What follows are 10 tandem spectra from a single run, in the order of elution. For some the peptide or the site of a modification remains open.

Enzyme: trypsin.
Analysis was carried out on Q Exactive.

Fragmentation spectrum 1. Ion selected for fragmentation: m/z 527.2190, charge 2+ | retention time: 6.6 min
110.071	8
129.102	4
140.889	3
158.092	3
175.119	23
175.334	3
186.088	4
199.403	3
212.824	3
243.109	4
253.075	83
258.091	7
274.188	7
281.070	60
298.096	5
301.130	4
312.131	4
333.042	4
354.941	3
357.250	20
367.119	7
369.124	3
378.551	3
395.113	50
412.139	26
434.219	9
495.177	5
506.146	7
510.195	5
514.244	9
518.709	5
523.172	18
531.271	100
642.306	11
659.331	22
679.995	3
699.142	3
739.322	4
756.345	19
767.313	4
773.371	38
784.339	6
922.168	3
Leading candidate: C[+39.9949]HNQPC[+57.0215]VR - 75%
Peak labels:
- y4, 531.271
- a2, 253.075
- b2, 281.070
- b3, 395.113
- y6, 773.371
- y1, 175.119
- y5, 659.331
- y6-NH3, 756.345
- b4, 523.172
- y5-NH3, 642.306
- y3, 434.219
- y4-NH3, 514.244
- imm. H, 110.071
- a3, 367.119
- b4-NH3, 506.146
- y2, 274.188
- int(PC[+57.0215]), 258.091
- a4, 495.177
- parent-NH3++, 518.709
- int(NQ), 243.109
- y1-NH3, 158.092

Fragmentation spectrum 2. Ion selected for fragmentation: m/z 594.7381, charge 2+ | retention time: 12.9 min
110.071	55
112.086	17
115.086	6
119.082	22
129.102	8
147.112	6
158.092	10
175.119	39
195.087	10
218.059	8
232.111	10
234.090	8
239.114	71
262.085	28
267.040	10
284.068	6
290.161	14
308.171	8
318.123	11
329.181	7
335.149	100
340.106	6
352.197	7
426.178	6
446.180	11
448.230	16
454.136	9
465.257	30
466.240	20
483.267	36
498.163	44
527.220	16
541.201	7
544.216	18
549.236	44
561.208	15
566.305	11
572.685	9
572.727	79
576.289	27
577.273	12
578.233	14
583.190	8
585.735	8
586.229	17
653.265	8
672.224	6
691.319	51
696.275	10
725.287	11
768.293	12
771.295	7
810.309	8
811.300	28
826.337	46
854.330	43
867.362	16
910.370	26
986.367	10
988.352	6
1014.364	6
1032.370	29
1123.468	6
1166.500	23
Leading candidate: TC[+57.0215]VDINEC[+57.0215]R, carrying a sodium ion in place of a proton (+21.982 Da) at an undetermined site - 90%
Peak labels:
- y2, 335.149
- y5, 691.319
- a7, 826.337
- b4, 498.163
- b7, 854.330
- y1, 175.119
- y6-NH3, 811.300
- b2, 262.085
- y7-NH3, 910.370
- y8++, 544.216
- parent-NH3++, 586.229
- imm. R-NH3, 112.086
- y4-NH3, 561.208
- y4, 578.233
- y2-NH3, 318.123
- b6, 725.287
- y3-H2O, 446.180
- y1-NH3, 158.092
- a8, 986.367
- parent-H2O++, 585.735
- a2, 234.090
- y6-H2O, 810.309
- b8, 1014.364

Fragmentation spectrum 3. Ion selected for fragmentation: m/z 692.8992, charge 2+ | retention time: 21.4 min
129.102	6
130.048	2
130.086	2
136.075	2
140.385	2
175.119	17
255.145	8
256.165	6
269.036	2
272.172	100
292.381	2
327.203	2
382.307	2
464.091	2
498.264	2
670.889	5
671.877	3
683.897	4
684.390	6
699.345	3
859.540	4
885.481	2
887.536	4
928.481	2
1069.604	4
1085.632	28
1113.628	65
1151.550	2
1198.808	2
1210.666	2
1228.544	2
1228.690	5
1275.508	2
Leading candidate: no reliable match

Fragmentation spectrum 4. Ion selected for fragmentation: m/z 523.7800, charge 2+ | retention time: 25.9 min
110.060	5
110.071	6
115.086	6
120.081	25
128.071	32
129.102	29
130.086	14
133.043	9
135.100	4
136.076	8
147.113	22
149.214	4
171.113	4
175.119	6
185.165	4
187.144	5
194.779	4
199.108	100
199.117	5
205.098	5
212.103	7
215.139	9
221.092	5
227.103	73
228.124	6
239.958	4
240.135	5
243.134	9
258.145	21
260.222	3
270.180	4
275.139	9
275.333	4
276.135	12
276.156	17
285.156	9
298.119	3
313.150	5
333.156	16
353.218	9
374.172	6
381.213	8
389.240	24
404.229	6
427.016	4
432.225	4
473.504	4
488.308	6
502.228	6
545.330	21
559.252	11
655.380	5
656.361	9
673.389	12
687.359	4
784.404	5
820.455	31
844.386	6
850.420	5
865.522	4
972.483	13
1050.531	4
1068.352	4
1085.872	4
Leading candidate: [+26.0157]-AEFQGVLEK - 90%
Precursor mass error: +1.0 ppm
Peak labels:
- a2, 199.108
- b2, 227.103
- y7, 820.455
- y1-H2O, 129.102
- imm. F, 120.081
- y3, 389.240
- y1, 147.113
- y5, 545.330
- y2-H2O, 258.145
- y2, 276.156
- int(FQG), 333.156
- y1-NH3, 130.086
- int(FQ), 276.135
- y6, 673.389
- b5, 559.252
- int(LE), 243.134
- int(QGV), 285.156
- y6-NH3, 656.361
- int(LE-CO), 215.139
- y4, 488.308
- b3, 374.172
- b4, 502.228
- y6-H2O, 655.380
- int(FQGV), 432.225
- int(GVL), 270.180

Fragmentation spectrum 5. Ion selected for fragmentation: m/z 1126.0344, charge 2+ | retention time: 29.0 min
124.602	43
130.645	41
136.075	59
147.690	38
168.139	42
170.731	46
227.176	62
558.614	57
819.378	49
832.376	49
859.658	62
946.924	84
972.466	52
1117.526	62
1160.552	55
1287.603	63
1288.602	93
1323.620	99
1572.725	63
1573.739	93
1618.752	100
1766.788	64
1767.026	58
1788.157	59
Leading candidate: LIDQYGTHYLQSGSLGGEYK and a sodium ion in place of a proton (+21.982 Da), position not fixed by the fragments - 40%
Peak labels:
- y15, 1618.752
- y12, 1323.620
- y17-NH3++, 946.924
- b2, 227.176
- parent-NH3++, 1117.526
- imm. Y, 136.075
- y11, 1160.552
- y8, 832.376

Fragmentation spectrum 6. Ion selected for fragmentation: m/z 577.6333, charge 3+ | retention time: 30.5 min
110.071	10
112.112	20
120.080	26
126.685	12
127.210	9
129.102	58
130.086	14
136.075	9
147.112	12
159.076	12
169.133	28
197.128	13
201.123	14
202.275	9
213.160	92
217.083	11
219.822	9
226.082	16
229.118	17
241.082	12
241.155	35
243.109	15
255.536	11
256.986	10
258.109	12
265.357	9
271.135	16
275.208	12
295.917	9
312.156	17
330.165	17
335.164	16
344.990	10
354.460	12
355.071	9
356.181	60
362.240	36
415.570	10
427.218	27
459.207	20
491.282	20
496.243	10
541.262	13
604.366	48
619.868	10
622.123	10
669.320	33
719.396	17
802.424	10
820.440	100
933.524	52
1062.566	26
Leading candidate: [+26.0157]-TLDANQEITDLESKK - 90%
Precursor mass error: +2.7 ppm
Peak labels:
- y7, 820.440
- a2, 213.160
- b3, 356.181
- y1-H2O, 129.102
- y8, 933.524
- y5, 604.366
- y3, 362.240
- b2, 241.155
- b6, 669.320
- b4, 427.218
- y9, 1062.566
- int(EITD), 459.207
- y4, 491.282
- int(ITD), 330.165
- y6, 719.396
- int(LD), 229.118
- int(ITD-H2O), 312.156
- int(NQ), 243.109
- y1-NH3, 130.086
- int(LD-CO), 201.123
- b5, 541.262
- y2, 275.208
- y1, 147.112
- int(QE), 258.109
- int(TD), 217.083

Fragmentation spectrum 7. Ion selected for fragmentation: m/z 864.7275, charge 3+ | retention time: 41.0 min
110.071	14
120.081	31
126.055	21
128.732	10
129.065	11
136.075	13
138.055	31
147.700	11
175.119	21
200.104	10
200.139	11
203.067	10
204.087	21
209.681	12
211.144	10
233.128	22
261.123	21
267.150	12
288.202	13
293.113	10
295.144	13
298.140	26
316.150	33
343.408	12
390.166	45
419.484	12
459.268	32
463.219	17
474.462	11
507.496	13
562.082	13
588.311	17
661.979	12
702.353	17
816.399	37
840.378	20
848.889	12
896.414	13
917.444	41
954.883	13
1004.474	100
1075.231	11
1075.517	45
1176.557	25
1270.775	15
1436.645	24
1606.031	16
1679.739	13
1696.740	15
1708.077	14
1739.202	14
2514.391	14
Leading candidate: N[+0.9840]SLFFSAQPYEMTASTNNEGNLR - 95%
Precursor mass error: +0.3 ppm
Peak labels:
- y9, 1004.474
- y10, 1075.517
- int(PYE), 390.166
- y8, 917.444
- y7, 816.399
- b3, 316.150
- y4, 459.268
- imm. F, 120.081
- b3-H2O, 298.140
- y11, 1176.557
- y13, 1436.645
- int(PY-CO), 233.128
- int(PY), 261.123
- y1, 175.119
- y15-NH3++, 840.378
- b4, 463.219
- y5, 588.311
- y6, 702.353
- y15, 1696.740
- imm. Y, 136.075
- y2, 288.202
- y15-NH3, 1679.739
- b8, 896.414
- int(FF), 295.144
- y15++, 848.889
- int(FF-CO), 267.150
- int(AQ), 200.104
- b2, 203.067
- int(YE), 293.113

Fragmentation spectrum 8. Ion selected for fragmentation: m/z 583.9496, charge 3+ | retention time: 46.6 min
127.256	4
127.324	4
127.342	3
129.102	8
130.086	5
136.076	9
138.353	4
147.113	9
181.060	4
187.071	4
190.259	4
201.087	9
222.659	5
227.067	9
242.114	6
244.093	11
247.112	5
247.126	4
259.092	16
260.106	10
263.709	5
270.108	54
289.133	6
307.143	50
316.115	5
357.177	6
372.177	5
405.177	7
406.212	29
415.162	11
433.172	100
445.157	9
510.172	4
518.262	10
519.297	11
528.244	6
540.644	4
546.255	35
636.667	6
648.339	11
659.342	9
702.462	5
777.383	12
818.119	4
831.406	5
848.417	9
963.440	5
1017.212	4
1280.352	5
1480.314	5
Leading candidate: [+26.0157]-ENYLIQDAEEIVC[+57.0215]K - 85%
Precursor mass error: -1.2 ppm
Peak labels:
- b3, 433.172
- b2, 270.108
- y2, 307.143
- b4, 546.255
- y3, 406.212
- int(EE), 259.092
- y6, 777.383
- y5, 648.339
- int(QD), 244.093
- b3-H2O, 415.162
- y4, 519.297
- a4, 518.262
- int(VC[+57.0215]), 260.106
- int(DAEE), 445.157
- y1, 147.113
- imm. Y, 136.076
- int(AE), 201.087
- b5, 659.342
- y7, 848.417
- y1-H2O, 129.102
- a3, 405.177
- int(IQD), 357.177
- b4-H2O, 528.244
- y2-H2O, 289.133
- a2, 242.114
- int(DAE), 316.115
- y8, 963.440
- int(EEI), 372.177
- y1-NH3, 130.086
- int(DA), 187.071

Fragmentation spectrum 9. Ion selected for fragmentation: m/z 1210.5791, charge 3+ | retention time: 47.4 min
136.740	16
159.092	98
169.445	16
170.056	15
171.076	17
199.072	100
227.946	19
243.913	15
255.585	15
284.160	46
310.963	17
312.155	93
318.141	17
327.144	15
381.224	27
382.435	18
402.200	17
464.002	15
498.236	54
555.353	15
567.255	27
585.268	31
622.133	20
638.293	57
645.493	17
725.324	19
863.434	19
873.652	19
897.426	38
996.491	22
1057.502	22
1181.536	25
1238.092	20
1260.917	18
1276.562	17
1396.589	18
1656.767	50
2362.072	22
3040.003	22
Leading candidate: [+26.0157]-DGLWSASSQVVLPSSSAFQGPDDYLVC[+57.0215]EVQHPK - 40%
Peak labels:
- b2, 199.072
- imm. W, 159.092
- b3, 312.155
- b6-H2O, 638.293
- b4, 498.236
- y14, 1656.767
- a3, 284.160
- y7, 897.426
- b5, 585.268
- b5-H2O, 567.255
- y3, 381.224
- b10, 1057.502
- y8, 996.491
- b7-H2O, 725.324
- a2, 171.076
- int(SSQV), 402.200

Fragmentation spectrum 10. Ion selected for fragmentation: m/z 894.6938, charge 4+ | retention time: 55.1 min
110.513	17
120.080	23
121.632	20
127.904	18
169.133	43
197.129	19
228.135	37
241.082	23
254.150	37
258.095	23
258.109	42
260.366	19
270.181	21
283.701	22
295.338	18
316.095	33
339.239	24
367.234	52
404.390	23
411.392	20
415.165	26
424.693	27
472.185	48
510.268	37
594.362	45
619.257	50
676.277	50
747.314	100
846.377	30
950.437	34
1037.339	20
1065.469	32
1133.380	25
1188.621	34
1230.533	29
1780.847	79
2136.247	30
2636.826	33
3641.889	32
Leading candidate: [+26.0157]-EC[+57.0215]VGFGAVQEVPVGLVQPASAILYDYYNPEHK - 40%
Peak labels:
- b7, 747.314
- y15, 1780.847
- int(PVGL), 367.234
- b6, 676.277
- b5, 619.257
- b4, 472.185
- int(PVGLVQ), 594.362
- int(VP-CO), 169.133
- int(QE), 258.109
- int(PVG), 254.150
- y4, 510.268
- int(VQ), 228.135
- y7, 950.437
- b2, 316.095
- y8, 1065.469
- b8, 846.377
- b3, 415.165
- imm. F, 120.080
- int(VGL), 270.181
- int(VP), 197.129